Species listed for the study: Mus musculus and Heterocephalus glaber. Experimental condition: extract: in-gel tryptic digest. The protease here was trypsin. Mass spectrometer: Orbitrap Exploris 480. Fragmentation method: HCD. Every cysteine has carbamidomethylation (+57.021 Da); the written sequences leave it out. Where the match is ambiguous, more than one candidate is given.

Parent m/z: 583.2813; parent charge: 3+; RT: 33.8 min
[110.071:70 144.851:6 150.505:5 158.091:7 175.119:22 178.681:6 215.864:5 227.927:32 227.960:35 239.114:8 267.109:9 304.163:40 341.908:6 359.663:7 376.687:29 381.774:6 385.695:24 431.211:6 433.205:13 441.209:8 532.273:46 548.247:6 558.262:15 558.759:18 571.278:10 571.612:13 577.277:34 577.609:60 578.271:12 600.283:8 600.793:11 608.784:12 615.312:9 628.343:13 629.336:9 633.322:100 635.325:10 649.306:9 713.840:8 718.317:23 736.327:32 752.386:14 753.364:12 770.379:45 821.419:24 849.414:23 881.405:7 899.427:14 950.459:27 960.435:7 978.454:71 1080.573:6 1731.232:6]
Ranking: {"ERDFTSLEHTVEER": "firm, 99%"}
PTMs: none
Precursor mass error: +2.7 ppm
Bonds covered: 9 of 13
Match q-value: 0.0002
Order not fixed by the main ion series: E1-F4, T5-S6
Matched peaks:
y5+: 633.322
b8+: 978.454
imm. H: 110.071
p-NH3+++: 577.609
y4+: 532.273
y6+: 770.379
y2+: 304.163
p-H2O+++: 577.277
b6+: 736.327
y6-H2O++: 376.687
a8+: 950.459
y6++: 385.695
a7+: 821.419
b7+: 849.414
b6-H2O+: 718.317
y1+: 175.119
b9++ M+1: 558.759
b9++: 558.262
y7+: 899.427
y3+: 433.205
y6-NH3+: 753.364
b10++: 608.784
y10++: 600.793
internal EH: 267.109
y5-H2O+: 615.312
internal HT: 239.114
b12-H2O++: 713.840
y7-H2O++: 441.209
b8-H2O+: 960.435
y1-NH3+: 158.091
b6-H2O++: 359.663
y7-H2O+: 881.405
b4+: 548.247